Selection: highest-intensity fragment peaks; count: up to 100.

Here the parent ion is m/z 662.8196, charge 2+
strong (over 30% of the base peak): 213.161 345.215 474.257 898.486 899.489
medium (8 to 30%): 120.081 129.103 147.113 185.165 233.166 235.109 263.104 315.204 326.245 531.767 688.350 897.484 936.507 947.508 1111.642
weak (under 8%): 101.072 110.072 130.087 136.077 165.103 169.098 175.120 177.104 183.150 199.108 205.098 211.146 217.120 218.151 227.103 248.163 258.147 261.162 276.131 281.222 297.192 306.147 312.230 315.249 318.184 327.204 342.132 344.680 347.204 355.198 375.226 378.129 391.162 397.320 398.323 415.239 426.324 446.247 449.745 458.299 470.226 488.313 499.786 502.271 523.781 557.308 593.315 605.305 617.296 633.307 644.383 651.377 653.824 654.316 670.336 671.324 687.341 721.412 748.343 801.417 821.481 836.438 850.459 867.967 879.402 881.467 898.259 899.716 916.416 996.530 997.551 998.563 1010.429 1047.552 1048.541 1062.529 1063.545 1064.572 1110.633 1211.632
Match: DFDPEKFMPAK - 99%
Precursor mass error: +5.8 ppm
Share of listed intensity explained: 31%
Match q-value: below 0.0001
From protein: 3-oxoacyl-[acyl-carrier-protein] synthase 2 (fabF, Q72CS9)
Explained peaks:
- 474.257: y(8)(2+)
- 235.109: a(2)
- 947.508: y(8)
- 315.204: y(3)
- 147.113: y(1)
- 263.104: b(2)
- 120.081: imm(F)
- 531.767: y(9)(2+)
- 129.103: y(1)-18
- 1062.529: y(9)
- 633.307: int. PEKFM
- 1010.429: b(8)
- 721.412: y(6)
- 378.129: b(3)
- 605.305: y(10)(2+)
- 130.087: y(1)-17
- 593.315: y(5)
- 355.198: int. PEK
- 850.459: y(7)
- 879.402: b(7)
- 446.247: y(4)
- 218.151: y(2)
- 502.271: int. PEKF
- 342.132: int. DPE
- 470.226: int. DPEK
- 297.192: y(3)-18
Probably mixed in: IFQDGIYIVEK/2 at m/z 662.86, with b(2) 261.162, y(3) 375.226, y(4) 488.313, y(5) 651.377, y(7) 821.481, y(8) 936.507, y(9) 1064.572, y(10) 1211.632

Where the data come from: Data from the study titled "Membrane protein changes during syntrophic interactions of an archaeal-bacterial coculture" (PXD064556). The study covers Nitratidesulfovibrio vulgaris str. Hildenborough and Methanococcus maripaludis S2. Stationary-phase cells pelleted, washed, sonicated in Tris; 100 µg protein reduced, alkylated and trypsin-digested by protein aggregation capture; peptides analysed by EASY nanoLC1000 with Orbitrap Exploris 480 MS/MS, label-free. Experimental condition: material: whole cells; medium: CCMA medium, anaerobic, 37 °C; time: stationary phase. Proteins were cut into peptides with trypsin. Which instrument and fragmentation? Orbitrap Exploris 480 and HCD.